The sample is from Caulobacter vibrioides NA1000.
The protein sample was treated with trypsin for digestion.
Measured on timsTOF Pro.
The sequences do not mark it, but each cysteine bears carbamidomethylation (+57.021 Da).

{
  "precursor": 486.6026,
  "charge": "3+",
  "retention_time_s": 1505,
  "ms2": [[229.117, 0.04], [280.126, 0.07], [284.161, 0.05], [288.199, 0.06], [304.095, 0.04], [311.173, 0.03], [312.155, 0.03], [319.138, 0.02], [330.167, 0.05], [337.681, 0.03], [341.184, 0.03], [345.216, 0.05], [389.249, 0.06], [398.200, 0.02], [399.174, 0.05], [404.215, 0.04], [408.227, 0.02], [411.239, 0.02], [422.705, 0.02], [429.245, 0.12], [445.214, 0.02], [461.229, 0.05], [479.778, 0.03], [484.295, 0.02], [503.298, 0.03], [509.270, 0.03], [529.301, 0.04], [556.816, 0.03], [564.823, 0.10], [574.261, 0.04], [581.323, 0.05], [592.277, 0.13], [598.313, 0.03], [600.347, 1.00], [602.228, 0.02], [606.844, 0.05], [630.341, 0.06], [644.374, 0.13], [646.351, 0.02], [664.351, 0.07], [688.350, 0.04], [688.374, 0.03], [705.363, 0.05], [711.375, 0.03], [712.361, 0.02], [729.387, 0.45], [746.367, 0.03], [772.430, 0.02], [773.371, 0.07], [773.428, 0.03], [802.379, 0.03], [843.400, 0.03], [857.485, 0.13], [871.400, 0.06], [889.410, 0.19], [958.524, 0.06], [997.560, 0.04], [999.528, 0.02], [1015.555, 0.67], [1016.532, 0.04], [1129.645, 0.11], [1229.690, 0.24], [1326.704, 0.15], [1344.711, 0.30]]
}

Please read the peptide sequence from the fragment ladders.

Neutral precursor mass: 1456.786 Da, from m/z 486.6026 at charge 3+.

Take water plus a proton (19.018) as the start and read the y series from the C-terminus:
y? 389.249: +370.231 = an open gap
y? 503.298: +114.049 = N
y? 600.347: +97.049 = P
y? 729.387: +129.040 = E
y? 857.485: +128.098 = K
y? 958.524: +101.039 = T
y? 1015.555: +57.031 = G
y? 1229.690: +214.135 = a gap consistent with L/I + T
y? 1344.711: +115.021 = D
From the final y ion to the full peptide (MH+): 113.08 = L/I

b ladder, starting at 1.007 for a proton, read from the N-terminus:
b2 229.117: +228.110 = a gap consistent with D + L/I, or E + V, or M + P
b3 330.167: +101.050 = T

Joining the ladders at b 330.167 and y 1015.555: 113.08 = L/I

So far the sequence reads LDTLGTKEPN<370.231>, with masses in place of the unread parts. Any L could be I.

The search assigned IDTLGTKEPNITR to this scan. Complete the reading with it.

ITR weighs 370.233, for the gap of 370.231.
Calculated mass 1456.789 Da; observed 1456.786 Da.

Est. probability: 99%
Explained peaks: 389.249 [y3] | 503.298 [y4] | 600.347 [y5] | 729.387 [y6] | 857.485 [y7] | 429.245 [y7^2] | 958.524 [y8] | 479.778 [y8^2] | 1015.555 [y9] | 564.823 [y10^2] | 1229.690 [y11] | 1344.711 [y12] | 229.117 [b2] | 330.167 [b3] | 711.375 [y6-H2O] | 712.361 [y6-NH3] | 997.560 [y9-H2O] | 606.844 [y11-NH3^2] | 1326.704 [y12-H2O] | 664.351 [y12-NH3^2] | 312.155 [b3-H2O]